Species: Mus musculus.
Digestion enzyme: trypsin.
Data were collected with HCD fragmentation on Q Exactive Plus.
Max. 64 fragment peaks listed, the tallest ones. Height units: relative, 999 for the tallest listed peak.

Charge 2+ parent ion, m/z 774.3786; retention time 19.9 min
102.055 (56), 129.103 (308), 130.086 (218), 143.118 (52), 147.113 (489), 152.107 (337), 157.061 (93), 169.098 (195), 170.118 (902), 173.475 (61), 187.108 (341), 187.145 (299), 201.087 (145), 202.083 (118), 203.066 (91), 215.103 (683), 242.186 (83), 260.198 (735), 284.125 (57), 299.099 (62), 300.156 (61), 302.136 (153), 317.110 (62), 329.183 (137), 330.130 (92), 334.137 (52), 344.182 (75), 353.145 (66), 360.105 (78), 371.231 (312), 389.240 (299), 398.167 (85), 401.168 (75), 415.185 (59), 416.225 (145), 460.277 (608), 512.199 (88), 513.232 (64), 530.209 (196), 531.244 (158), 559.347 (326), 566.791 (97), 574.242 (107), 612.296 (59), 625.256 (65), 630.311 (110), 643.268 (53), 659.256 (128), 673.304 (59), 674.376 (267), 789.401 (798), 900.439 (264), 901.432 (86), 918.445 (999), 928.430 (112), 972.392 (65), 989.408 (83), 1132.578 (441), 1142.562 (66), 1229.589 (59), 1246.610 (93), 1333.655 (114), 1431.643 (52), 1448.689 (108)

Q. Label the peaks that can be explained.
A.
918.445,y(8)
789.401,y(7)
260.198,y(2)
215.103,b(2)
460.277,y(4)
147.113,y(1)
1132.578,y(9)
187.108,a(2)
559.347,y(5)
371.231,y(3)-H2O
129.103,y(1)-H2O
389.240,y(3)
674.376,y(6)
900.439,y(8)-H2O
130.086,y(1)-NH3
531.244,int(DSNK(+86.04))
302.136,b(3)
201.087,int(AE)
329.183,int(NK(+86.04))
202.083,int(SN)
1333.655,y(11)
630.311,b(5)
1448.689,y(12)
566.791,y(9)++
1246.610,y(10)
330.130,int(DDV)
203.066,int(DS)
398.167,b(4)-H2O
242.186,y(2)-H2O
989.408,b(8)
360.105,int(EDD)
344.182,int(K(+86.04)E)
401.168,int(DDVA)
317.110,int(DSN)
299.099,int(DSN-H2O)
300.156,int(VAE)
415.185,int(DVAE)
1229.589,y(10)-NH3
612.296,b(5)-H2O
284.125,b(3)-H2O
102.055,E immonium
1431.643,y(12)-NH3

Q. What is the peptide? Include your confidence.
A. VDSNK(+86.04)EDDVAELK, 90%

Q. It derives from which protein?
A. Rap1 GTPase-GDP dissociation stimulator 1 (Rap1gds1, E9Q912), residues 278 to 290 (not unique: other genes encoding it, 1).

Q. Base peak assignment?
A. Peak at m/z 918.445, assigned y(8): the last 8 residues (EDDVAELK), charge 1+.